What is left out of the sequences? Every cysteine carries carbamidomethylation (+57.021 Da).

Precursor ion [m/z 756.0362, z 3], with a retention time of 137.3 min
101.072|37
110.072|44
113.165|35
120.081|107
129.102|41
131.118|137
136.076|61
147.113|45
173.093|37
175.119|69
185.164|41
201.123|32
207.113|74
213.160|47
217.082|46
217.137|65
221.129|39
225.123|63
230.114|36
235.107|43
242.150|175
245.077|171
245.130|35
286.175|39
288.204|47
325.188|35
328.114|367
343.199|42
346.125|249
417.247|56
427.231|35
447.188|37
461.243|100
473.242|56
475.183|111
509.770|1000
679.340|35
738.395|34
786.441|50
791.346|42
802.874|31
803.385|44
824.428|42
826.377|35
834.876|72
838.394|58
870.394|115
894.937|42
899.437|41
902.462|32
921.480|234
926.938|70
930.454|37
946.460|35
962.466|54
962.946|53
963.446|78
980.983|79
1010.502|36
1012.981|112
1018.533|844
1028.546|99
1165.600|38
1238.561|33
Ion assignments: 101.072 = immonium Q, 110.072 = immonium H, 120.081 = immonium F, 175.119 = y1, 225.123 = b2-NH3, 242.150 = b2, 286.175 = internal TAL, 288.204 = y2, 325.188 = b3-H2O, 343.199 = b3, 417.247 = y3, 679.340 = y5, 802.874 = y13-CH4SO++, 826.377 = y6, 834.876 = y13++, 838.394 = y14-CH4SO++, 870.394 = y14++, 894.937 = y15-CH4SO++, 899.437 = y7-CH4SO, 926.938 = y15++, 930.454 = y16-CH4SO++, 962.466 = y16++, 963.446 = y7, 980.983 = y17-CH4SO++, 1012.981 = y17++, 1028.546 = b10, 1238.561 = y9
Top hit: LQTALASSQQFQHM(ox)FDELR (firm)
Modified residues: oxidation on M14
Chemical formula: C98H152N28O32S
Monoisotopic mass: 2265.0848 Da
Share of listed intensity explained: 28%
Bonds covered: 12 of 18
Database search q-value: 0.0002
Source protein: Microtubule actin crosslinking factor 1 (MACF1, A0A8V0Z4R2)
Protein positions: 4676-4694
Protein's organism: Gallus gallus
Apparently also in the isolation window: DETFPPSASSLGFR, 2+, precursor 755.86. Ions: 245.077 = b2, 346.125 = b3, 824.428 = y8, 921.480 = y9, 1018.533 = y10, 1165.600 = y11

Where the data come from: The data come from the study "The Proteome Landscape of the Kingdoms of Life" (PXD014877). Experimental condition: organism: Gallus gallus; fraction: high-pH fraction 7. The digesting enzyme was trypsin. How were the spectra acquired? On Q Exactive, using HCD.